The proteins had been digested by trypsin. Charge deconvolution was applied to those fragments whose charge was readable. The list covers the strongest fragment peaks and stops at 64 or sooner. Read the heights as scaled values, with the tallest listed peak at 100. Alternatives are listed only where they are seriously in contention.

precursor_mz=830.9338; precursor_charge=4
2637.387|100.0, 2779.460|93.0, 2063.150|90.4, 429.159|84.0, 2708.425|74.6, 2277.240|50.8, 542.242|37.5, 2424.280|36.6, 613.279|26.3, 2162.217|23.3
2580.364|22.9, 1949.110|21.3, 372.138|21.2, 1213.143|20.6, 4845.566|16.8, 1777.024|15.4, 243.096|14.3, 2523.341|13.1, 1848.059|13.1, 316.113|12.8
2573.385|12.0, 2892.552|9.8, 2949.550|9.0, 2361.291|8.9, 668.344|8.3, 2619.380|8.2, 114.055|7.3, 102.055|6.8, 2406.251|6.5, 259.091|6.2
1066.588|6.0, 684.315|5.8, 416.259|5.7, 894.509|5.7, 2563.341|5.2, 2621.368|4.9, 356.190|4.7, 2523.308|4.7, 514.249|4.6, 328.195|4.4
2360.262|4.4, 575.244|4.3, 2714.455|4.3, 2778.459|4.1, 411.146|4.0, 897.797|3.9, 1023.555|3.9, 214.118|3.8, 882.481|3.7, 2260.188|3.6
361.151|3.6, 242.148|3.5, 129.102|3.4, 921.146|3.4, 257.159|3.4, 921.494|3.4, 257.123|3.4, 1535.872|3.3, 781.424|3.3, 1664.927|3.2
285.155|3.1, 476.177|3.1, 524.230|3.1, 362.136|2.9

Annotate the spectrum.
416.259 [y4] | 668.344 [y6 +HD] | 781.424 [y7 +I] | 894.509 [y8 +L] | 1066.588 [y10 +TA] | 1535.872 [y14] | 1777.024 [y16 +LQ] | 1848.059 [y17 +A] | 1949.110 [y18 +T] | 2063.150 [y19 +N] | 2162.217 [y20 +V] | 2277.240 [y21 +D] | 2424.280 [y22 +M[+15.9949]] | 2523.341 [y23 +V] | 2580.364 [y24 +G] | 2637.387 [y25 +G] | 2708.425 [y26 +A] | 2779.460 [y27 +A] | 2892.552 [y28 +I] | 2949.550 [y29 +G] | 114.055 [b1 +[+42.0106]-A] | 243.096 [b2 +E] | 372.138 [b3 +E] | 429.159 [b4 +G] | 542.242 [b5 +I] | 613.279 [b6 +A] | 684.315 [b7 +A] | 1023.555 [y19-NH3^2] | 2406.251 [y22-H2O] | 2563.341 [y24-NH3] | 2573.385 [y25-CH4SO] | 2619.380 [y25-H2O] | 411.146 [b4-H2O] | 524.230 [b5-H2O] | 514.249 [a5] | 214.118 [internal-VN] | 242.148 [internal-LQ] | 257.123 [internal-AAGG] | 259.091 [internal-EE] | 285.155 [internal-AGGV] | 316.113 [internal-EEG] | 361.151 [internal-GGVM[+15.9949]] | 362.136 [internal-VM[+15.9949]D] | 476.177 [internal-M[+15.9949]DVN] | 102.055 [E immonium]

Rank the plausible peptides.
- [+42.0106]-AEEGIAAGGVM[+15.9949]DVNTALQEVLKTALIHDGLAR, probability 0.99

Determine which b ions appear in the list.
b1, b2, b3, b4, b5, b6 and b7.